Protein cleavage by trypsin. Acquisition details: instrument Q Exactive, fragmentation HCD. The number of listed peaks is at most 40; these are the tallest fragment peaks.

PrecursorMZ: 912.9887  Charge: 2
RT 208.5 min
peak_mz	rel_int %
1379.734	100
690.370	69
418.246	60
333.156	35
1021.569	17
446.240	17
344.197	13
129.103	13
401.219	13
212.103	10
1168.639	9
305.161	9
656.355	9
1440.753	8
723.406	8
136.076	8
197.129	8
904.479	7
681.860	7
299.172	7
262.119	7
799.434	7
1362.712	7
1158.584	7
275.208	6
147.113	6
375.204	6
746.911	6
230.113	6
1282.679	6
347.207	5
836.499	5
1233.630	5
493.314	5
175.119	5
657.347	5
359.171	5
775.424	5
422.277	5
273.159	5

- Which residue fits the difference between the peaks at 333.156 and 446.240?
  Gap: 113.084 | Match: leucine or isoleucine (L/I) | Residue mass: 113.084

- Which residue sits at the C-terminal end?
  Lysine, written K.

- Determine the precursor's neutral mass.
  Mass (neutral) 1823.963 Da, computed as (m/z − 1.00728) × 2.

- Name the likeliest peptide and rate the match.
  1) AGFGLPNFGQLTEAFKK [confident, 99%]

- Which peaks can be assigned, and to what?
  y1-H2O+ (129.103) | y1+ (147.113) | internal PN (212.103) | internal NF (262.119) | y2+ (275.208) | internal GQL (299.172) | a4+ (305.161) | b4+ (333.156) | internal AFK (347.207) | internal PNF (359.171) | internal GFGL (375.204) | a5+ (418.246) | y3+ (422.277) | b5+ (446.240) | y4+ (493.314) | y12-NH3++ (681.860) | y12++ (690.370) | y6+ (723.406) | y13++ (746.911) | y14++ (775.424) | p-NH3++ (904.479) | y9+ (1021.569) | y10+ (1168.639) | y11+ (1282.679) | y12-NH3+ (1362.712) | y12+ (1379.734)

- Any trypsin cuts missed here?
  Number missed: 1, directly after K16.

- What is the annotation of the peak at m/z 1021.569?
  The peak at m/z 1021.569 comes from y9+, that is, the last 9 residues (GQLTEAFKK), charge 1+.